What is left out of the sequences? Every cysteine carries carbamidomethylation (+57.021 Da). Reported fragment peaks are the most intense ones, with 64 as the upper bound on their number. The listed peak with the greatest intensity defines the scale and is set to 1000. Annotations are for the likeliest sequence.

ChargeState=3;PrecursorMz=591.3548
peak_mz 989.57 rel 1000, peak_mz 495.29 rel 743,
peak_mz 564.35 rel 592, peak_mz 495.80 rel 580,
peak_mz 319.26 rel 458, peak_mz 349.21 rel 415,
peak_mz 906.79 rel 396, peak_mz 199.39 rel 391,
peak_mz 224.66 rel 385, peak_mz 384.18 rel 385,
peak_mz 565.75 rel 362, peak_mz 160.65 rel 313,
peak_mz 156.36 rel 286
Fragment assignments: 495.29: y9^2 | 564.35: y4 | 989.57: y9
Best hit: IMLALGAIPAASVIYLR
Estimated confidence: 60%

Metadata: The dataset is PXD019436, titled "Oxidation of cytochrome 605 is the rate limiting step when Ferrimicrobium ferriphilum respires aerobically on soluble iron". Organism: Ferrimicrobium acidiphilum DSM 19497. Sample details: strain: DSM 19497; material: cells. Digestion: trypsin. The measurements used Orbitrap Fusion as the mass spectrometer and HCD for fragmentation.